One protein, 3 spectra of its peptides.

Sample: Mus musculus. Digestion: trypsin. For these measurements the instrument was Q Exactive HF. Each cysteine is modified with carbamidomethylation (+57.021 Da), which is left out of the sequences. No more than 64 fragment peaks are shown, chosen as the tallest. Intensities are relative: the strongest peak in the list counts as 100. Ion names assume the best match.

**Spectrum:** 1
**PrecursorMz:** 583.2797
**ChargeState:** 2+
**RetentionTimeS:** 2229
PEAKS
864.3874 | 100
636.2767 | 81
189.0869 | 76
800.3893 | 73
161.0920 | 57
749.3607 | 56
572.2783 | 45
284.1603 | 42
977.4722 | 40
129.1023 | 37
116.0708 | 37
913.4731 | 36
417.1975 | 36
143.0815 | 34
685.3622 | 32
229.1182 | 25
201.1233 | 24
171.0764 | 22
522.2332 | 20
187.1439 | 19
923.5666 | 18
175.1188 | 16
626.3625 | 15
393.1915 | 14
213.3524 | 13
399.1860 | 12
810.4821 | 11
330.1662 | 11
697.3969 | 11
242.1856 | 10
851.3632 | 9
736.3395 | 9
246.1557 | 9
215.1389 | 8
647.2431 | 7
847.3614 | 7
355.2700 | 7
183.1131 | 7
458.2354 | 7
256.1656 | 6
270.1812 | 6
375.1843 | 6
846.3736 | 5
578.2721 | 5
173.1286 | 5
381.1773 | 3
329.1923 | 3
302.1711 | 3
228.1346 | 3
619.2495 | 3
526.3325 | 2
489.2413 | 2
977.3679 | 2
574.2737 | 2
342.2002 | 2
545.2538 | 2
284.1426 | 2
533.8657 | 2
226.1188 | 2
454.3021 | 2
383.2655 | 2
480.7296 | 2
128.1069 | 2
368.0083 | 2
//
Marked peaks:
  175.1188 y1 +R
  246.1557 y2 +A
  393.1915 y3 +M(ox)
  522.2332 y4 +E
  636.2767 y5 +N
  749.3607 y6 +I
  375.1843 y6²⁺
  864.3874 y7 +D
  977.4722 y8 +L
  489.2413 y8²⁺
  189.0869 b2 +ST
  302.1711 b3 +L
  417.1975 b4 +D
  329.1923 y3-CH4SO
  458.2354 y4-CH4SO
  572.2783 y5-CH4SO
  619.2495 y5-NH3
  685.3622 y6-CH4SO
  800.3893 y7-CH4SO
  846.3736 y7-H2O
  847.3614 y7-NH3
  913.4731 y8-CH4SO
  480.7296 y8-NH3²⁺
  171.0764 b2-H2O
  284.1603 b3-H2O
  399.1860 b4-H2O
  161.0920 a2
  574.2737 prec-H2O²⁺
  187.1439 TL-CO internal
  201.1233 LD-CO internal
  215.1389 TL internal
  228.1346 IN internal
  229.1182 LD internal
  330.1662 TLD internal
  342.2002 LDI internal
Interpretation: STLDINEM(ox)AR
Probability correct: 0.99
Could also be: none found

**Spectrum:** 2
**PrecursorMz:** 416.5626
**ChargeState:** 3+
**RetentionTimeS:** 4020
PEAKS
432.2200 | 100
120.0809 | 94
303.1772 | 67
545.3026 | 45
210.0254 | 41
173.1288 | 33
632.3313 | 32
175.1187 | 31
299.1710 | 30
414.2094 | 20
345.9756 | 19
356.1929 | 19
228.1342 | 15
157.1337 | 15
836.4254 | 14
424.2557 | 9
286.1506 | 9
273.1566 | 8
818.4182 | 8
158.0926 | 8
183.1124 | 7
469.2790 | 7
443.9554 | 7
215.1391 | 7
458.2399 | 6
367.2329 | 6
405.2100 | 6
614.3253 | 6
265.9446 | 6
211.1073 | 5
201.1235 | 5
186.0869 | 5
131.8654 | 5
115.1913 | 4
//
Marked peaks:
  175.1187 y1 +R
  303.1772 y2 +Q
  432.2200 y3 +E
  545.3026 y4 +L
  273.1566 y4²⁺
  632.3313 y5 +S
  836.4254 y7 +GF
  228.1342 b2 +LN
  299.1710 b3 +A
  469.2790 b5 +LG
  158.0926 y1-NH3
  286.1506 y2-NH3
  414.2094 y3-H2O
  614.3253 y5-H2O
  818.4182 y7-H2O
  211.1073 b2-NH3
  173.1288 SL-CO internal
  183.1124 SL-H2O internal
  186.0869 NA internal
  201.1235 SL internal
  356.1929 NALG internal
  405.2100 LGFS internal
  120.0809 imm F
Interpretation: LNALGFSLEQR
Probability correct: 0.99
Could also be: none found

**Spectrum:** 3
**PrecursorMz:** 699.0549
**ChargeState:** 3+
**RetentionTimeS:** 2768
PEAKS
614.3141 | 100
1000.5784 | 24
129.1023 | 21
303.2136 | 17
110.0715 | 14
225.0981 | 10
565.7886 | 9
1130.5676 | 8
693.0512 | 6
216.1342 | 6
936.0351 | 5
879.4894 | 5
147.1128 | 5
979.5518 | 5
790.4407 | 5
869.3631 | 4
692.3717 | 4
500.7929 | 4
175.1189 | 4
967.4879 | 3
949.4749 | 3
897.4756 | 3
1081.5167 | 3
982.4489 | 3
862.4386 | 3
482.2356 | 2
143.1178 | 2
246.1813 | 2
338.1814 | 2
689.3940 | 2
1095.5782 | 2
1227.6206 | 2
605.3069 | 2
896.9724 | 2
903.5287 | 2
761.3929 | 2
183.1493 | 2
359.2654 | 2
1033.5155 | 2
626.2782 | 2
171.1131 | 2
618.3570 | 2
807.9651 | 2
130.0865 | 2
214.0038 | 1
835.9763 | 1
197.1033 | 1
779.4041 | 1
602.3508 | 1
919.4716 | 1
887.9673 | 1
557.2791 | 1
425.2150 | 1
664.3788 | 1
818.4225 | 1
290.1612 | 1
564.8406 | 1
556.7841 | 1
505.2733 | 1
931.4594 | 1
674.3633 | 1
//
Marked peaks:
  175.1189 y1 +R
  303.2136 y2 +K
  505.2733 y4 +SD
  618.3570 y5 +L
  689.3940 y6 +A
  790.4407 y7 +T
  903.5287 y8 +L
  1000.5784 y9 +P
  500.7929 y9²⁺
  564.8406 y10²⁺ +K
  835.9763 y16²⁺
  879.4894 y17²⁺ +S
  936.0351 y18²⁺ +I
  979.5518 y19²⁺ +S
  225.0981 b2 +HS
  338.1814 b3 +I
  425.2150 b4 +S
  482.2356 b5 +G
  692.3717 b7 +PI
  779.4041 b8 +S
  967.4879 b10 +TS
  1095.5782 b11 +K
  896.9724 b18²⁺
  674.3633 b7-H2O
  761.3929 b8-H2O
  862.4386 b9-H2O
  949.4749 b10-H2O
  887.9673 b18-H2O²⁺
  197.1033 a2
  664.3788 a7
  693.0512 prec-H2O³⁺
  216.1342 SK internal
  110.0715 imm H
  897.4756 b18²⁺+i
Interpretation: HSISGPISTSKPLTALSDKR
Probability correct: 0.99
Could also be: none found
Likely co-fragmented peptide: GLPPNTTDQDLVK/2 at m/z 699.37, with y1 147.1128, b2 171.1131, y2 246.1813, y3 359.2654, y5 602.3508, y7 818.4225, y8 919.4716, y9 1033.5155, y10 1130.5676, y11 1227.6206

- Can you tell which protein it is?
  Cytospin-A (Specc1l, Q2KN98).

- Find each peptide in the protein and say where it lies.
  LNALGFSLEQR (272-282), HSISGPISTSKPLTALSDKR (887-906), STLDINEMAR (1087-1096).

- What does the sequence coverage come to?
  Coverage 4% (41/1118 residues).